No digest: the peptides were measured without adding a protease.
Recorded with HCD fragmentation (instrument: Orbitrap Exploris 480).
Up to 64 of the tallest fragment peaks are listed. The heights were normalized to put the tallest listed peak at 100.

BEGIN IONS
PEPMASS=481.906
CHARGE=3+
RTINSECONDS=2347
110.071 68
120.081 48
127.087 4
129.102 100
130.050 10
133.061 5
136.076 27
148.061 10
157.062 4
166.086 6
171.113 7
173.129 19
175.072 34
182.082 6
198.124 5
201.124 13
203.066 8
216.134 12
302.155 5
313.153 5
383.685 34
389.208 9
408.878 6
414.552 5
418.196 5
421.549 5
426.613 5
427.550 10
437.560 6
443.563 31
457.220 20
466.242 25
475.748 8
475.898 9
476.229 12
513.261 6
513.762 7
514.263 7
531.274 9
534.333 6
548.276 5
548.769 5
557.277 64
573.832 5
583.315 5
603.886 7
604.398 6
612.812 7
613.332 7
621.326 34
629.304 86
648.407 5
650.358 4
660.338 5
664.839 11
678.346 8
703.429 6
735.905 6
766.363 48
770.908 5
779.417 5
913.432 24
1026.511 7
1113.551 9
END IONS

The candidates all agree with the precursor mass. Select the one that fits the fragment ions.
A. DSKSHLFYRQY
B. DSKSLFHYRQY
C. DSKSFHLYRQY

Final answer: B, DSKSLFHYRQY. The b and y ions that match come to 12 for A, 18 for B and 12 for C.

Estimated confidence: 99%
Fragment ions: [(182.082, "y1"), (466.242, "y3"), (629.304, "y4"), (766.363, "y5"), (383.685, "y5^2+"), (913.432, "y6"), (457.220, "y6^2+"), (1026.511, "y7"), (513.762, "y7^2+"), (1113.551, "y8"), (557.277, "y8^2+"), (621.326, "y9^2+"), (414.552, "y9^3+"), (664.839, "y10^2+"), (443.563, "y10^3+"), (203.066, "b2"), (166.086, "b3^2+"), (418.196, "b4"), (531.274, "b5"), (678.346, "b6"), (548.276, "y8-18^2+"), (548.769, "y8-17^2+"), (612.812, "y9-17^2+"), (313.153, "b3-18"), (513.261, "b5-18"), (660.338, "b6-18"), (175.072, "a2"), (475.898, "precursor-18^3+"), (476.229, "precursor-17^3+"), (173.129, "int. SL-28"), (198.124, "int. SK-18"), (201.124, "int. SL"), (216.134, "int. SK"), (110.071, "Imm-H"), (120.081, "Imm-F"), (136.076, "Imm-Y"), (514.263, "y7^2+ 13C")]